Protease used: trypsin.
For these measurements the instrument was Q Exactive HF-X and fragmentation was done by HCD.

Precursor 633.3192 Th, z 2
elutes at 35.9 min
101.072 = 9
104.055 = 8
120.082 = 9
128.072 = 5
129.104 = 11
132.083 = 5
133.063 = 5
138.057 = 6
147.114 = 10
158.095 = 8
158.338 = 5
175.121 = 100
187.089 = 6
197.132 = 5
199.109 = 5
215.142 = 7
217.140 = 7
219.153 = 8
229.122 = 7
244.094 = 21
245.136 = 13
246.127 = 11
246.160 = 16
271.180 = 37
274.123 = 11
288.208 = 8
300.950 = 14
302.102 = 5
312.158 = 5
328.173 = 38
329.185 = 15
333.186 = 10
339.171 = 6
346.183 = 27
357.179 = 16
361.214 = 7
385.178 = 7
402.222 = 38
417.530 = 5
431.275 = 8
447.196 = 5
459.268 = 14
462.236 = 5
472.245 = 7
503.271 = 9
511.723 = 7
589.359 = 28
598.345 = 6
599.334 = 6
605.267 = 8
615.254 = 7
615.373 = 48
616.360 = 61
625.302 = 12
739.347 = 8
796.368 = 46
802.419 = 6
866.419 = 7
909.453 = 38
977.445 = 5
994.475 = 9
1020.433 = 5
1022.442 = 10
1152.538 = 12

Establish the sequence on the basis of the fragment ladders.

Precursor m/z 633.3192, charge 2+, neutral mass 1264.624 Da.

Series: y; read from: C-terminus; start: water plus a proton (19.018):
y1 175.121: +156.103 = R
y 462.236: +287.115 = a gap consistent with T + W
y 625.302: +163.066 = Y
y 739.347: +114.045 = N
y 796.368: +57.021 = G
y 909.453: +113.085 = L/I
y 1152.538: +243.085 = a gap consistent with D + Q, or E + N, or G + W
Step from the last y ion to MH+: 113.09 = L/I

b series, read from the N-terminus, beginning at a proton (1.007):
b2 229.122: +228.115 = a gap consistent with D + L/I, or E + V
b3 357.179: +128.057 = Q

Given the precursor mass, the b ion at 229.122 and the y ion at 1152.538 break bonds that are 115.02 apart: possibly D

The steps fix L[115.02 Da]QLGNY[287.115 Da]R, where a mass stands for residues that they leave open. L is written for L/I.

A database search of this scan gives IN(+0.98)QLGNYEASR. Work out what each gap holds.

N(+0.98) accounts for the 115.02 gap (calc. 115.027).
EAS accounts for the 287.115 gap (calc. 287.112).
The peptide's calculated mass is 1264.605 Da.

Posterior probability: 0.99
Ion assignments: 101.072 -> immonium Q; 158.095 -> y1-NH3+; 175.121 -> y1+; 229.122 -> b2+; 329.185 -> a3+; 339.171 -> b3-H2O+; 357.179 -> b3+; 462.236 -> y4+; 625.302 -> y5+; 739.347 -> y6+; 796.368 -> y7+; 909.453 -> y8+; 1152.538 -> y10+